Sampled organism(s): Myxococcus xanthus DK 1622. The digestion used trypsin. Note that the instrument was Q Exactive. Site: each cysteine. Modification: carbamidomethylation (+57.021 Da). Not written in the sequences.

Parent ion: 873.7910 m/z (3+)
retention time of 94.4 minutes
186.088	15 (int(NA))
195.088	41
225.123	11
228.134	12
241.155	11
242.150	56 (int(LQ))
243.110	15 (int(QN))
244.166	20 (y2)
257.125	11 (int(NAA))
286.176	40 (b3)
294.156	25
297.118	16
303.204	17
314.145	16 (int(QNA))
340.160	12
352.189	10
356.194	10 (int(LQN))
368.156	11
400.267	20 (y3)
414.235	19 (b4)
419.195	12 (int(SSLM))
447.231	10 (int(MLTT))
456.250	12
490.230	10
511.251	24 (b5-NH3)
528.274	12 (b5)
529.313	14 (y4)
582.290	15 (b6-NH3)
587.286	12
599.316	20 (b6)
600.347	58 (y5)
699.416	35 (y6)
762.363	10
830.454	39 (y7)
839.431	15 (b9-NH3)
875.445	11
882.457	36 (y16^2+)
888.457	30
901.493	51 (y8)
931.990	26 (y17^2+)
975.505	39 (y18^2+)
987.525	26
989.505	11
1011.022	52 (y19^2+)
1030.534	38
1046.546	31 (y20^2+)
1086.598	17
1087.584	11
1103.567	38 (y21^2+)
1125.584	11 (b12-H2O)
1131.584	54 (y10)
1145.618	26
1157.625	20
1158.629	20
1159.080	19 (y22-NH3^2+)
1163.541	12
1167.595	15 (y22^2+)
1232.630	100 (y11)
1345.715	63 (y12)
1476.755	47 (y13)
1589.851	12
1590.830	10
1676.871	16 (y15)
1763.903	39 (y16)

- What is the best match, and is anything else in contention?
  TALQNAASVSSLMLTTEAMVAERPK - secure, 99%

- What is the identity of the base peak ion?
  Assignment for m/z 1232.630: y11, i.e. the last 11 residues (TTEAMVAERPK), charge 1+.

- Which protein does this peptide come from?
  Chaperonin GroEL 2 (groEL2, Q1D2S1), residues 500 to 524.

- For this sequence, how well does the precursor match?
  Theory gives m/z 873.7875; the error is then +4.0 ppm.